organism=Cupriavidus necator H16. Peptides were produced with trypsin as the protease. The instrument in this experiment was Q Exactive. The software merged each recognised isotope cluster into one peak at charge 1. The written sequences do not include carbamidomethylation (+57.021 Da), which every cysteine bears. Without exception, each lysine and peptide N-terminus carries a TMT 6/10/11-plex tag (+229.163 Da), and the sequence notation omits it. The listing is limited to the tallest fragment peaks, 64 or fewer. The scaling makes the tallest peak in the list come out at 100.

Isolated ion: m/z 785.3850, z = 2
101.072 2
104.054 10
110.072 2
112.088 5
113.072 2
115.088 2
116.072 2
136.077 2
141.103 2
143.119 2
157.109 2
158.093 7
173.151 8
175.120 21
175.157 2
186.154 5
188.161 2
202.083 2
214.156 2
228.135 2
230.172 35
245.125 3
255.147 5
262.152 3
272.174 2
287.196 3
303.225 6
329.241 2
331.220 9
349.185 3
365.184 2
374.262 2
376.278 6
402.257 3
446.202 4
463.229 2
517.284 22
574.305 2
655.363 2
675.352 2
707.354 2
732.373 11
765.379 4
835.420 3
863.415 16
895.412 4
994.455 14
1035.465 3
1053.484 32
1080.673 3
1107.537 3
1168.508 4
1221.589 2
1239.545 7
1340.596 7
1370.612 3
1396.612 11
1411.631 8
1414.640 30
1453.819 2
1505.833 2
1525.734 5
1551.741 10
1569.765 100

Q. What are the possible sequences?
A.
1. TADGTGMMINSSR - 0.99

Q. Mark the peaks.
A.
  175.120 y1
  262.152 y2
  349.185 y3
  463.229 y4
  707.354 y6
  895.412 y8
  1053.484 y10
  1168.508 y11
  1239.545 y12
  331.220 b1
  402.257 b2
  517.284 b3
  574.305 b4
  675.352 b5
  732.373 b6
  863.415 b7
  994.455 b8
  1107.537 b9
  1221.589 b10
  157.109 y1-H2O
  158.093 y1-NH3
  245.125 y2-NH3
  446.202 y4-NH3
  1035.465 y10-H2O
  303.225 a1
  374.262 a2
  835.420 a7
  1569.765 prec
  202.083 int NS
  228.135 int IN
  104.054 Imm-M
  112.088 Imm-R-NH3
  230.172 intact tag

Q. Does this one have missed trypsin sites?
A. No missed cleavages.

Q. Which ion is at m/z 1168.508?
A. The annotation at m/z 1168.508 is y11, which stands for the last 11 residues (DGTGMMINSSR), charge 1+.

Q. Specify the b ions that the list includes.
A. b1, b2, b3, b4, b5, b6, b7, b8, b9 and b10.